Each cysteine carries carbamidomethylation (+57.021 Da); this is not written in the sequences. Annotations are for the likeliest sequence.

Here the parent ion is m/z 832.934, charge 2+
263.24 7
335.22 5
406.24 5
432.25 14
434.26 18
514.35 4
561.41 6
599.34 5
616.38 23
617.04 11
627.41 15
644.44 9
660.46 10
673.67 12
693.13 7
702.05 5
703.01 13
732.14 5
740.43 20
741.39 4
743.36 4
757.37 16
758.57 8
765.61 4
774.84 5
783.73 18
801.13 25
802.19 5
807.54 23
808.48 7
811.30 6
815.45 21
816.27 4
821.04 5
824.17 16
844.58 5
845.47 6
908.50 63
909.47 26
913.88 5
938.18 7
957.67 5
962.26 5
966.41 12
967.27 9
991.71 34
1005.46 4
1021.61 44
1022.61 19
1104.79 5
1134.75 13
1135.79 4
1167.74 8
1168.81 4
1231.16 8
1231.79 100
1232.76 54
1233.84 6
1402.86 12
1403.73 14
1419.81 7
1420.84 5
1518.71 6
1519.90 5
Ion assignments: 1231.79 is y11, 908.50 is y8, 1232.76 is y11 iso1, 1021.61 is y9, 909.47 is y8 iso1, 807.54 is y7, 616.38 is a6 or y11(2+), 740.43 is b7-17, 1022.61 is y9 iso1, 434.26 is b4, 783.73 is y14(2+), 757.37 is b7, 824.17 is precursor-18(2+), 627.41 is b6-17, 432.25 is y4, 1134.75 is y10, 1402.86 is y13, 673.67 is y12(2+), 660.46 is y6, 644.44 is b6, 758.57 is b7 iso1, 808.48 is y7 iso1, 1419.81 is b13, 263.24 is b2, 561.41 is y5, 1518.71 is b14, 702.05 is y13(2+), 1420.84 is b13 iso1, 1519.90 is b14 iso1, 1104.79 is b10, 406.24 is a4, 1135.79 is y10 iso1, 514.35 is b5-17, 741.39 is b7-17 iso1, 1005.46 is b9
Sequences that fit:
- VYGNPILTM(ox)VEGEVK (near certain, 99%)
Monoisotopic mass: 1663.8491 Da
Bond coverage: 13 of 14
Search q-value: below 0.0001
Protein: Dihydroorotase (pyrC, P65905)
Location: 405-419
Order not shown by the fragments: G12-E13

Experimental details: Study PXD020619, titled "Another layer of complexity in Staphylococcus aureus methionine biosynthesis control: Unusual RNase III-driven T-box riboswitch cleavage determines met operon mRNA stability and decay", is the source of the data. The material is from Staphylococcus aureus subsp. aureus str. Newman. Conditions of this sample: strain: Newman; material: cells; medium: chemically defined medium without methionine; treatment: methionine addition after methionine deprivation; dose: 10 mM methionine; time: 60 min after methionine addition; method: Orbitrap Elite, label-free. Digestion enzyme: trypsin. Fragmentation by CID. Fragment m/z values are accurate only to about 0.5.